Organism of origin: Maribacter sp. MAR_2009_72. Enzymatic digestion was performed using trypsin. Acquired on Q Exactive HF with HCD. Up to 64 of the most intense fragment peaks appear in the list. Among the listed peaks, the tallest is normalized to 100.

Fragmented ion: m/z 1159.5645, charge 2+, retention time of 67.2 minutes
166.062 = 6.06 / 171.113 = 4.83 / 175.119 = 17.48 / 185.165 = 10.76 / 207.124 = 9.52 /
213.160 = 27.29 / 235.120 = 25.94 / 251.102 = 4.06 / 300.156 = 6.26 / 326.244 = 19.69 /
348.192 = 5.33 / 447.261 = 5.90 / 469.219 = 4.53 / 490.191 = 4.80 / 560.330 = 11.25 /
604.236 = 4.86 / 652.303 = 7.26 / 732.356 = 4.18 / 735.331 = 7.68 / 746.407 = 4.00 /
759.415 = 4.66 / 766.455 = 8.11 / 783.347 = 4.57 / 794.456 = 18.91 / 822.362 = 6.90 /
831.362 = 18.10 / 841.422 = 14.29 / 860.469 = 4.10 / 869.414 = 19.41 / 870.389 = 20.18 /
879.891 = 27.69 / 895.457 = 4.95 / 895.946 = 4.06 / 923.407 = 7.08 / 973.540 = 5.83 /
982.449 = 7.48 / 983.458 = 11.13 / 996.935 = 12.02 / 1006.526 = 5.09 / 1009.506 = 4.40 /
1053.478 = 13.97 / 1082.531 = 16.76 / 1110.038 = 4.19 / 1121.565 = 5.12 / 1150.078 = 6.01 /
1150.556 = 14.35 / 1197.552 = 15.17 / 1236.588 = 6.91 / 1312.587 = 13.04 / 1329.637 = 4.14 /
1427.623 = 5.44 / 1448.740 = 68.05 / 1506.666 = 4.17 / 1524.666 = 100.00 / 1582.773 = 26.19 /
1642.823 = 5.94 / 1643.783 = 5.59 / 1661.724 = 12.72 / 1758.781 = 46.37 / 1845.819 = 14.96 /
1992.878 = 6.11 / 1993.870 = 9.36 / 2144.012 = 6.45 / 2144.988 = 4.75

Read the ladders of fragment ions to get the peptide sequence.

The precursor's neutral mass is 2317.114 Da, given m/z 1159.5645 and charge 2+.

Reading from the C-terminal end, the y series starts at water plus a proton (19.018):
y1 175.119: +156.101 = R
y 652.303: +477.184 = residues left unassigned
y 783.347: +131.044 = M
y 870.389: +87.042 = S
y 983.458: +113.069 = L/I
y 1082.531: +99.073 = V
y 1197.552: +115.021 = D
y 1312.587: +115.035 = D
y 1427.623: +115.036 = D
y 1524.666: +97.043 = P
y 1661.724: +137.058 = H
y 1758.781: +97.057 = P
y 1845.819: +87.038 = S
y 1992.878: +147.059 = F
Taking the last y ion from MH+ leaves 325.24 = residues left unassigned

The b series goes from the N-terminus, and its starting value is a proton (1.007):
b2 213.160: +212.153 = a gap that may be L/I + V (this step gives no order)
b3 326.244: +113.084 = L/I
b 794.456: +468.212 = residues left unassigned
b 1006.526: +212.070 = a gap that may be D + P (this step gives no order)
b 1121.565: +115.039 = D
b 1236.588: +115.023 = D
b 1448.740: +212.152 = a gap that may be L/I + V (this step gives no order)
b 2144.012: +695.272 = residues left unassigned
MH+ less water exceeds the last b ion by 156.10, corresponding to R

Result: {212.153}LFSPHPDDDVLSM{477.184}R, incomplete where a mass is shown. Each L may be isoleucine.

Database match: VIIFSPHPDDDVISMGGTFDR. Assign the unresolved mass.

- VI: calculated 212.152, observed 212.153
- GGTFD: calculated 477.186, observed 477.184
The whole peptide comes to 2317.105 Da, against 2317.114 measured.

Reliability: high
Peak labels: 175.119 y1; 185.165 a2; 207.124 internal-PH-CO; 213.160 b2; 235.120 internal-PH; 326.244 b3; 348.192 internal-IFS; 469.219 internal-FSPH; 652.303 y6; 783.347 y7; 794.456 b7; 822.362 y15-H2O^2+; 831.362 y15^2+; 870.389 y8; 879.891 y16^2+; 923.407 y17^2+; 983.458 y9; 996.935 y18^2+; 1006.526 b9; 1053.478 y19^2+; 1082.531 y10; 1110.038 y20^2+; 1121.565 b10; 1150.556 precursor-H2O^2+; 1197.552 y11; 1236.588 b11; 1312.587 y12; 1427.623 y13; 1448.740 b13; 1506.666 y14-H2O; 1524.666 y14; 1661.724 y15; 1758.781 y16; 1845.819 y17; 1992.878 y18; 1993.870 y18 iso1; 2144.012 b20
Likely interfering peptide: DYQTNIPGVYAIGDVNTYEGK, 2+, precursor 1159.06. Ions: 735.331 b6; 982.449 y9; 1329.637 y12; 1582.773 y15